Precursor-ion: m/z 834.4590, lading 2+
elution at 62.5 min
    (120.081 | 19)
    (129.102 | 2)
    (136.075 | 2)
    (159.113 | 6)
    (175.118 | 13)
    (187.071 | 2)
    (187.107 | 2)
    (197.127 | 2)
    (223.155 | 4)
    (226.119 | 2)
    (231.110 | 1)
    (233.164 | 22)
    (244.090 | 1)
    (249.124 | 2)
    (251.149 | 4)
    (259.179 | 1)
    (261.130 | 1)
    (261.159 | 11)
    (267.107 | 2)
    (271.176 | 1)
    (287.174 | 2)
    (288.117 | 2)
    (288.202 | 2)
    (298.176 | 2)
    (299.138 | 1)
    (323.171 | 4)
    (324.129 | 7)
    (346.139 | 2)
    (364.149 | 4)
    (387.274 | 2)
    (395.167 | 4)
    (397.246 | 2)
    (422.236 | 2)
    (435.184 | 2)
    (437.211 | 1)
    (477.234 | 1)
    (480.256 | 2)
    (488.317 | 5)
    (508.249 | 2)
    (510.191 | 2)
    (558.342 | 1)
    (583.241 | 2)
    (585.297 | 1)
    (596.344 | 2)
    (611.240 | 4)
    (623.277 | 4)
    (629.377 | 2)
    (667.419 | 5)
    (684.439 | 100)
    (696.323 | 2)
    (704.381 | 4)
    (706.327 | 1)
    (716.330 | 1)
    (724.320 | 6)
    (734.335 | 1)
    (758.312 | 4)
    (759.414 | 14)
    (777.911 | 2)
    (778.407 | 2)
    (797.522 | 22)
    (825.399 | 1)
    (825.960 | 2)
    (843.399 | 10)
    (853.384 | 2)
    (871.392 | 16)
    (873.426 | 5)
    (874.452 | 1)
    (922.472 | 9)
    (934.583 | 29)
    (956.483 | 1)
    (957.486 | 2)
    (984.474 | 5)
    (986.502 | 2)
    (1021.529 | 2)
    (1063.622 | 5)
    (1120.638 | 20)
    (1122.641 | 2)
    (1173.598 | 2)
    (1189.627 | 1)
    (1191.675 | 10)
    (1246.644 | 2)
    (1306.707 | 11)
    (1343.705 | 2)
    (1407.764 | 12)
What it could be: no confident match
Measured neutral mass: 1666.903 Da

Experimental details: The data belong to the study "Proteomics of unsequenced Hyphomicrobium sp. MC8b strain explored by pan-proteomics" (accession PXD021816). Taxon: Hyphomicrobium sp. MC8b. Sample conditions: strain: MC8b; material: cells; medium: mineral minimal medium; time: exponential phase; genome: PRJEB40967. The digesting enzyme was trypsin. For these measurements the instrument was Q Exactive HF.